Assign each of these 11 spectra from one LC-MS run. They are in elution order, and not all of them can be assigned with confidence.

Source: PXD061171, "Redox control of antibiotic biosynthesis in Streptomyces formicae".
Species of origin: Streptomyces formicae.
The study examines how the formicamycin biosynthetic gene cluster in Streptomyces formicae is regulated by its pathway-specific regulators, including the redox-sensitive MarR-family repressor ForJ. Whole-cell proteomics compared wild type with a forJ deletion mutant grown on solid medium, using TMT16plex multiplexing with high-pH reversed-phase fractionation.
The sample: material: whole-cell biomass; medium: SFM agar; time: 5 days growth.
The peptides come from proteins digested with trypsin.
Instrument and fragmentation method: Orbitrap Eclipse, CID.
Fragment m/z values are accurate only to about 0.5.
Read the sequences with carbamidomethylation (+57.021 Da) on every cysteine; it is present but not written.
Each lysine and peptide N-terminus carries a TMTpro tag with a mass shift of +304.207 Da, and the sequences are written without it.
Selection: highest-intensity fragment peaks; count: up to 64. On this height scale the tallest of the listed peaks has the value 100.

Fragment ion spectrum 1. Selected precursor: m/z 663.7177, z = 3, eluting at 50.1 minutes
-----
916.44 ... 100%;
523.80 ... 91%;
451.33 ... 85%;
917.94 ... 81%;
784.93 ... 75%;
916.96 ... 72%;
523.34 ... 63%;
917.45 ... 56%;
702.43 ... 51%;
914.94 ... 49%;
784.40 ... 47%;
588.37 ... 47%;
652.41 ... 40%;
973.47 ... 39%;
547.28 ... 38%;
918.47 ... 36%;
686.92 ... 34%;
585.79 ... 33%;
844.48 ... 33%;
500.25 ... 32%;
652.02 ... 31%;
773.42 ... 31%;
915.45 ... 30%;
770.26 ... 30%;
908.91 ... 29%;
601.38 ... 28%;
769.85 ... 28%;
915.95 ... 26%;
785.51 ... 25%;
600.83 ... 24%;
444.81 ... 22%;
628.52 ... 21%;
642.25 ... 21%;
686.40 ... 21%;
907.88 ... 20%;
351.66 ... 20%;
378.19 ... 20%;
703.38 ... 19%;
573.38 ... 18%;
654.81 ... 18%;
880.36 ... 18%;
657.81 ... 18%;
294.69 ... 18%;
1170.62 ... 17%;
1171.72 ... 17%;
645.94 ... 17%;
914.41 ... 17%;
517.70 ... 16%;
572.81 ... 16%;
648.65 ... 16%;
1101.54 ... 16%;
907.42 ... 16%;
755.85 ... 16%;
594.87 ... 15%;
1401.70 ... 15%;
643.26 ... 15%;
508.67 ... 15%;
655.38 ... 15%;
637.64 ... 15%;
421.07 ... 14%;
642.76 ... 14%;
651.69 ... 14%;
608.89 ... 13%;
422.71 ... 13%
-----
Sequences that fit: no confident match

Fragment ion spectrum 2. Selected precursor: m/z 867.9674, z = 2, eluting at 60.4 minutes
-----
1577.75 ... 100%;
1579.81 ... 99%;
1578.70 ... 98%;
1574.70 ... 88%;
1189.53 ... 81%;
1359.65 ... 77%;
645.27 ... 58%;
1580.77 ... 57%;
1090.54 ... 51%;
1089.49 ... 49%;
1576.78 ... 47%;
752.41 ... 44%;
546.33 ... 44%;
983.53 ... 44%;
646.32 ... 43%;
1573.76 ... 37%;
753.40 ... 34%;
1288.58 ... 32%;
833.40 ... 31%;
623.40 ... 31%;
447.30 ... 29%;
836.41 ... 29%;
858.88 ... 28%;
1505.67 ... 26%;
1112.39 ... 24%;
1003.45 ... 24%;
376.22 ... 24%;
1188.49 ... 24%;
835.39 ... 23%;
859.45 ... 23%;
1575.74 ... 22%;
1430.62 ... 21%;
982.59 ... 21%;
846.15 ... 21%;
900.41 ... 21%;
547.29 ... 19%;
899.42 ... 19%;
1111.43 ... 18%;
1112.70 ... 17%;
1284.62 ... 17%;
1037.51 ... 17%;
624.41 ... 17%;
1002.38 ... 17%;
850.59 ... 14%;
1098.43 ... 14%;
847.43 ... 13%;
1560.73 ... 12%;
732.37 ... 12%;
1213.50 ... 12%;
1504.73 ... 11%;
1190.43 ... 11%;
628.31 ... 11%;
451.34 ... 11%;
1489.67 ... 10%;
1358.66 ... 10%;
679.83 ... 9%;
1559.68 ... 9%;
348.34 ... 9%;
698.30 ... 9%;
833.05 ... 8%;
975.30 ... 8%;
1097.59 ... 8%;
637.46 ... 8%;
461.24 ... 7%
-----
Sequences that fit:
#1 AAVWNQDQTGLAR selected as M+1 [75%]
Identified fragments: 348.34 a1, 376.22 b1, 447.30 b2, 546.33 b3, 547.29 b3 13C, 628.31 y6-NH3, 645.27 y6, 679.83 y12++, 732.37 b4, 1002.38 y9, 1089.49 b7, 1188.49 y10, 1358.66 y12, 1559.68 b12

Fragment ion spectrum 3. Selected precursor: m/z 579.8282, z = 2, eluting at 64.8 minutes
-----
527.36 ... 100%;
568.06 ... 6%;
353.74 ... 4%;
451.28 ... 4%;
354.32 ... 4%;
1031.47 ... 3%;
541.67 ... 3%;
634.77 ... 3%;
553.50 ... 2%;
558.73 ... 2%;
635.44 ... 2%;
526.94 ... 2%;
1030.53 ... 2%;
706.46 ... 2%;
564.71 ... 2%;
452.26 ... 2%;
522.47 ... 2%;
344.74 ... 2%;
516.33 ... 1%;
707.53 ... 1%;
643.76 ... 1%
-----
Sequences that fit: no peptide assigned

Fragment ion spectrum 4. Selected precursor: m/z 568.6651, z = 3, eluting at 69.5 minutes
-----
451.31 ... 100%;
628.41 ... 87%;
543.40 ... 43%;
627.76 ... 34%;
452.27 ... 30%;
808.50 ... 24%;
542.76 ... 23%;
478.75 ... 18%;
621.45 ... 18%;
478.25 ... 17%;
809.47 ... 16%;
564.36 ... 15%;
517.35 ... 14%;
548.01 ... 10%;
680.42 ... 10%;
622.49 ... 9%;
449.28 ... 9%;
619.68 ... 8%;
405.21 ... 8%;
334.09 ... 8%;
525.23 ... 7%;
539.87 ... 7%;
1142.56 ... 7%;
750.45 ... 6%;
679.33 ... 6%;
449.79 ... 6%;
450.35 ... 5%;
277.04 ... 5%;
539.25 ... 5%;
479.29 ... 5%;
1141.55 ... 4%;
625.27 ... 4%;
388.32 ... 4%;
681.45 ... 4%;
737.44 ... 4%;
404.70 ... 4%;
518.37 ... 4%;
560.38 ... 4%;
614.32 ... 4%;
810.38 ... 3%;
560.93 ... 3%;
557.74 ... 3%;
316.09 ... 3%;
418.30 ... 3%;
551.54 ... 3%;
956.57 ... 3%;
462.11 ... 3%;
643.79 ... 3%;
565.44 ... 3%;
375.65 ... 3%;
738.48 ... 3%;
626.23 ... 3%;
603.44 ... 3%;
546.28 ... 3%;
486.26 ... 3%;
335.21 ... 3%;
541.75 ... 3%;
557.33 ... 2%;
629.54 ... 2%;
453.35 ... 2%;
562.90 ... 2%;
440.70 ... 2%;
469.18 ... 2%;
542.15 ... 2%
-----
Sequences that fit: no confident match

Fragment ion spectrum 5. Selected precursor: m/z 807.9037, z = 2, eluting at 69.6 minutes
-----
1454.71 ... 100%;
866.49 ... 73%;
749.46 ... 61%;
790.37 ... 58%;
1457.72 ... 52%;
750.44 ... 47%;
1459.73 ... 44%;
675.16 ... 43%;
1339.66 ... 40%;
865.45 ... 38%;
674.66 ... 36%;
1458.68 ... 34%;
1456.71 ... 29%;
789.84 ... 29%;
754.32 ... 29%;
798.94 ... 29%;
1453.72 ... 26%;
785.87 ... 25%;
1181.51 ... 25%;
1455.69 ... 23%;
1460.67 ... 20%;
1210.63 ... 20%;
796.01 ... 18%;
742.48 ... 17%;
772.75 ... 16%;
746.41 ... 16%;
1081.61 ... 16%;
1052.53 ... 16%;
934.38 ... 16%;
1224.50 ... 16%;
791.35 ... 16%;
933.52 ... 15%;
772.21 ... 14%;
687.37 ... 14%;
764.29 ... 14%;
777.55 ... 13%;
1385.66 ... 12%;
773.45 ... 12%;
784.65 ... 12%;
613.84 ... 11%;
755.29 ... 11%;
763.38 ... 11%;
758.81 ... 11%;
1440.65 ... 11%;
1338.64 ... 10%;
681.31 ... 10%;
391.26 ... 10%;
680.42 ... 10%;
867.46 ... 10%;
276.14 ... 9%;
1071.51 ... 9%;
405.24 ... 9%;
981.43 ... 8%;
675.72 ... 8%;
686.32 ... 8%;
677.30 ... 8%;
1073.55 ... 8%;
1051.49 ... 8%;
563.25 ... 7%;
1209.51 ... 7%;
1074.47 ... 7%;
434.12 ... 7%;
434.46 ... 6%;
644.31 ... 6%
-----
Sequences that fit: unassigned

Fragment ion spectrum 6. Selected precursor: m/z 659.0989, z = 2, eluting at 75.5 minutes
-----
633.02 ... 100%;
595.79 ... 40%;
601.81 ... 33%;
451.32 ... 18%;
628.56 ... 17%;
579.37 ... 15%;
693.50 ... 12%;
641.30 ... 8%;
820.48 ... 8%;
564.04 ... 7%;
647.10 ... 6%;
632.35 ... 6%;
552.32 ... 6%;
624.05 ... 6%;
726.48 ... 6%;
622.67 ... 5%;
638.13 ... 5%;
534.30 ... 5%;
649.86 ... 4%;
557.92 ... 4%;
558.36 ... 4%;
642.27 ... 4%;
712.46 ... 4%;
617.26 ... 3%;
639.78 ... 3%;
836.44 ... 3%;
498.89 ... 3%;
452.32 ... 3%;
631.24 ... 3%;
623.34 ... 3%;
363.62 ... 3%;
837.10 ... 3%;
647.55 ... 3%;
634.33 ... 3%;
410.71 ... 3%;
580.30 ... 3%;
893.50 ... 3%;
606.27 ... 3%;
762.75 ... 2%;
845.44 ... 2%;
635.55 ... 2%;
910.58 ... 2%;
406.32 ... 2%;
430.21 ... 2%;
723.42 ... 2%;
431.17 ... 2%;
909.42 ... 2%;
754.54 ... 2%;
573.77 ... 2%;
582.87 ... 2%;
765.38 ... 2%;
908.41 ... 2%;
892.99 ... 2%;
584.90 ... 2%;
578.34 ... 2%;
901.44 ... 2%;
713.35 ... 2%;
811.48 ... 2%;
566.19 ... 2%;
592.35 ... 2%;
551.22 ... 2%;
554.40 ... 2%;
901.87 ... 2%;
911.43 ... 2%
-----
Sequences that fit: none found

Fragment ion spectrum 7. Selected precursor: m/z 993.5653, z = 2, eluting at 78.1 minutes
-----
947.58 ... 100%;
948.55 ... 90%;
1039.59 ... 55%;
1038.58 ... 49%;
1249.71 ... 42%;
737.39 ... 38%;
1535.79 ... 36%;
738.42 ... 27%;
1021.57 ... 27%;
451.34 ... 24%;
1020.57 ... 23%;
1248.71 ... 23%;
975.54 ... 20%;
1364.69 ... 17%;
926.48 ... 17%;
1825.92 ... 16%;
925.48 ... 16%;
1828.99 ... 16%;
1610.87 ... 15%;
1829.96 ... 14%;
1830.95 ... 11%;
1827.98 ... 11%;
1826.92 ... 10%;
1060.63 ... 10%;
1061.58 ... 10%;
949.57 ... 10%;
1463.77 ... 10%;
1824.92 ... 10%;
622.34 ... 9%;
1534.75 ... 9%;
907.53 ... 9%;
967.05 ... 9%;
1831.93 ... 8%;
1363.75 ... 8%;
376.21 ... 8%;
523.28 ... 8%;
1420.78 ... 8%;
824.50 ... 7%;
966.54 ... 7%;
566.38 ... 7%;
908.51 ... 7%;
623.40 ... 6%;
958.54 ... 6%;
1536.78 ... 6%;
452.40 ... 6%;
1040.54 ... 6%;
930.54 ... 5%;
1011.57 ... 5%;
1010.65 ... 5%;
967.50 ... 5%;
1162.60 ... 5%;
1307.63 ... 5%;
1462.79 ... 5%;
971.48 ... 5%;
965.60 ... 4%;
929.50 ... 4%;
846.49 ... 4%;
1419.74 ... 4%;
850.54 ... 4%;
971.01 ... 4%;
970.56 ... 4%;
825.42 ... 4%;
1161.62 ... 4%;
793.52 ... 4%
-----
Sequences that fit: unknown

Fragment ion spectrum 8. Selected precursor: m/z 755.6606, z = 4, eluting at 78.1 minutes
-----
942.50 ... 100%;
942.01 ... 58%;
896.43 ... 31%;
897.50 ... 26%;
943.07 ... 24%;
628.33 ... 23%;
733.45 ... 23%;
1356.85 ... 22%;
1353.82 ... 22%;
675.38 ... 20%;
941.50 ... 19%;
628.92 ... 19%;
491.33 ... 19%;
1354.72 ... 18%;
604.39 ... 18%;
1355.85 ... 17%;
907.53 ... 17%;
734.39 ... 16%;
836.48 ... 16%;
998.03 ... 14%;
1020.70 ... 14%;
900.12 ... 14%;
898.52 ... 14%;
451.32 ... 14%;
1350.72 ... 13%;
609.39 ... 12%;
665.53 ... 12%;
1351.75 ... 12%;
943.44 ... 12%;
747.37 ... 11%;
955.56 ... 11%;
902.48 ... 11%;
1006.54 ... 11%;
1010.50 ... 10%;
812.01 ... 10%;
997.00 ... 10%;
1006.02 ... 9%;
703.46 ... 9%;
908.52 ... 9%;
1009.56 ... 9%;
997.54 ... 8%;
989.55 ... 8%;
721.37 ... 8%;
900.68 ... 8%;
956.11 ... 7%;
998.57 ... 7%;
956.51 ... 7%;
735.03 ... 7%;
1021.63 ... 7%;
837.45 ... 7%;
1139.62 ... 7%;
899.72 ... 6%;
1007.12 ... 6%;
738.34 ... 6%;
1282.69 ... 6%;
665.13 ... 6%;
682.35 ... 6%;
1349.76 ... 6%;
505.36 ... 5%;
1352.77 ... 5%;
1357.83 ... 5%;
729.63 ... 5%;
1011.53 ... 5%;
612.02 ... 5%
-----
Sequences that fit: none found

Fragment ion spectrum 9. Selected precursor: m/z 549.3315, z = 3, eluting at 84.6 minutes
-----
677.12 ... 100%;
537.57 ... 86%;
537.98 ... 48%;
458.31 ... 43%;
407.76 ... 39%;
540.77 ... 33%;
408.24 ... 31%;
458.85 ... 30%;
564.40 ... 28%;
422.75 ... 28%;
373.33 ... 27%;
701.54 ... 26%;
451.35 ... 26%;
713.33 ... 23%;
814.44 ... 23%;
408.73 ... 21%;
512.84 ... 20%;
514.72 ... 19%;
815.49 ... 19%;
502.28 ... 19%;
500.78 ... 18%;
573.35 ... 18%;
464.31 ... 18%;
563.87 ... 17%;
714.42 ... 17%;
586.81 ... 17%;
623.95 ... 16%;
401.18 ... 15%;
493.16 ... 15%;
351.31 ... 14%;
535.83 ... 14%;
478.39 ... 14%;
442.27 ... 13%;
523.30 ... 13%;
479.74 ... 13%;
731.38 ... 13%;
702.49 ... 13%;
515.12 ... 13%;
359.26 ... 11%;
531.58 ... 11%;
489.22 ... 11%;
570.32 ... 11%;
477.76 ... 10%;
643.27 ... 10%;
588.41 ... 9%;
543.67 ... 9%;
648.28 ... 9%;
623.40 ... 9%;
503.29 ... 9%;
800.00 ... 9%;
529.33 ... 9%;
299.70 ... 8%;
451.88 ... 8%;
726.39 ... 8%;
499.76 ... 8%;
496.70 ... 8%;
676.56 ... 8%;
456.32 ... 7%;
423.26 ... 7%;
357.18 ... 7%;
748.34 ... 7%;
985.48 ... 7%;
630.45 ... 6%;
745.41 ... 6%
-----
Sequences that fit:
#1 LVLAITGTATPER [98%]
Modified residues: only the fixed ones | Calculated monoisotopic mass: 1644.9735 Da | Cleavages seen: 6 of 12 | From protein: Phytoene synthase (KY5_7133, A0A291QKC6) | Residues: 153-165
Identified fragments: 357.18 y7-H2O++, 401.18 y3, 407.76 y8-H2O++ or b5++, 458.31 b6++, 499.76 y10-H2O++, 502.28 y4, 537.57 b8++, 543.67 parent-H2O+++, 573.35 y5, 623.40 b10++, 630.45 b3, 701.54 b4, 702.49 b4 13C, 731.38 y7, 814.44 b5 or y8-H2O

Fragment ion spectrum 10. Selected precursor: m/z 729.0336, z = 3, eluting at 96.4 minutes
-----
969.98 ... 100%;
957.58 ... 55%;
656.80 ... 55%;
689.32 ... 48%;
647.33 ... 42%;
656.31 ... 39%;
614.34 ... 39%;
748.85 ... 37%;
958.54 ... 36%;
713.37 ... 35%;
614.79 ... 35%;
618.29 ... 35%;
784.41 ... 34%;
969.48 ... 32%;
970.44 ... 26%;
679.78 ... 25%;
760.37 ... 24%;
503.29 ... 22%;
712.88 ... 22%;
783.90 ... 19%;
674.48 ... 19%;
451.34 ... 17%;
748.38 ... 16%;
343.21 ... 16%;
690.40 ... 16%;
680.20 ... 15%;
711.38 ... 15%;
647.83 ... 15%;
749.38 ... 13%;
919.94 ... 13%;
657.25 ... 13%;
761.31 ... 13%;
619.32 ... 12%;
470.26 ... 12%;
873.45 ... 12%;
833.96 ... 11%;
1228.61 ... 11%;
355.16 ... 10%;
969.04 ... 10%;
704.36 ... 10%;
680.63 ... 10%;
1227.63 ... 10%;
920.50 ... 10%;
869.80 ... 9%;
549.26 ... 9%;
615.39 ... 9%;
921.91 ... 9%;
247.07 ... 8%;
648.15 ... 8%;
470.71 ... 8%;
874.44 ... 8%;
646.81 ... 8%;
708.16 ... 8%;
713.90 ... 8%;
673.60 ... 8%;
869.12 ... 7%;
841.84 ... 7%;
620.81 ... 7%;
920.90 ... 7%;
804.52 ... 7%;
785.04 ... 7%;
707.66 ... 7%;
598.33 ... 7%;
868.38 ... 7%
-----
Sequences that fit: none found

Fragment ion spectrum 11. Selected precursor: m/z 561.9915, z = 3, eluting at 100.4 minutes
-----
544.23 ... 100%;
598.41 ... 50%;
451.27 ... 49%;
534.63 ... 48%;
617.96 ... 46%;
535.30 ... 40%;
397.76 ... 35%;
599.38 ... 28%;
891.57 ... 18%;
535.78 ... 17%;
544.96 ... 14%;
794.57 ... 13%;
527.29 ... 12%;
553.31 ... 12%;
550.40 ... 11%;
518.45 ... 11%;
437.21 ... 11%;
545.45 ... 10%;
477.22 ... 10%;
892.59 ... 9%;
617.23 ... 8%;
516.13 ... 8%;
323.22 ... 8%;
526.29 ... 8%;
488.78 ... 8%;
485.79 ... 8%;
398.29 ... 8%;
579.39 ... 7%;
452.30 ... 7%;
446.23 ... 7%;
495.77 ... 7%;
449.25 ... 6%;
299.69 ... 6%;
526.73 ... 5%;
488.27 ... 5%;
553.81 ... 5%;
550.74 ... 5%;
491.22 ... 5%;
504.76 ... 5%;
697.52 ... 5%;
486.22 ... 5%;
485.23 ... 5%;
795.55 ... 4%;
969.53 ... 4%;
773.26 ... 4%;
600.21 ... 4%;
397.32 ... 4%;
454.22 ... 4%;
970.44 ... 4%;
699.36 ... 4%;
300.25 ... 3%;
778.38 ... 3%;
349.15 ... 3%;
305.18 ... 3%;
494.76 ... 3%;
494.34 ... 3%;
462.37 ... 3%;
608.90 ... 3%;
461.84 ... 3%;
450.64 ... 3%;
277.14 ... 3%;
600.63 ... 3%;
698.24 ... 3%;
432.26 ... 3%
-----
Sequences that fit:
#1 ENFVPDVQK [35%]
Identified fragments: 397.32 y4++, 451.27 y1, 452.30 y1 13C, 544.23 b7-H2O++, 553.31 b7++, 579.39 y2, 794.57 b4, 795.55 b4 13C, 891.57 b5, 892.59 b5 13C